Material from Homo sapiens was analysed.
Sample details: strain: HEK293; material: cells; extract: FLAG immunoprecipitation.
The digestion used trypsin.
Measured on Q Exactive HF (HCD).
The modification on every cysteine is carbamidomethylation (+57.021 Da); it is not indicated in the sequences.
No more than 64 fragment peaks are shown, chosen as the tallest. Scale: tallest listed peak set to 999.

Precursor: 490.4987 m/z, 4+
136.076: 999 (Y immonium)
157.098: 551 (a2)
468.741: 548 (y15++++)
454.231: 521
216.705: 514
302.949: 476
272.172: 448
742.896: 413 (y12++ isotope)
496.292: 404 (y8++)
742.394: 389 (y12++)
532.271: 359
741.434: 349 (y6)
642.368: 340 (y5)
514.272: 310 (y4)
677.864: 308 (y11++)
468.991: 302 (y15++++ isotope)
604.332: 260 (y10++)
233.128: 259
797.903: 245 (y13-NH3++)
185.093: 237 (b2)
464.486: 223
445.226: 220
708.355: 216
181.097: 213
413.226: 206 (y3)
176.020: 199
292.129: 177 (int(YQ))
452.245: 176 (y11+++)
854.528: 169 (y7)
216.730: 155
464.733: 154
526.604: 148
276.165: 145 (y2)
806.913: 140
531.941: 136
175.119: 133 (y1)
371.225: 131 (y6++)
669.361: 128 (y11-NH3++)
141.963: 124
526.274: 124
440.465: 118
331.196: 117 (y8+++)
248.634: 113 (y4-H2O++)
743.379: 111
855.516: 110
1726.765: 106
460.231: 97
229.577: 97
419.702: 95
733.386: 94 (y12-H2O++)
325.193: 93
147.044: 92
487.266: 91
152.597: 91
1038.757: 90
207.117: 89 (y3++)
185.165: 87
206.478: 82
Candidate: SPYQEFTDHLVKTHTR
Est. probability: 0.99
Modified residues: none
Calculated mass: 1957.9646 Da
Error: +0.5 ppm
Backbone bonds with an ion: 13 of 15
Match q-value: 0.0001
Taxon: Homo sapiens
Neutral mass: 1957.966 Da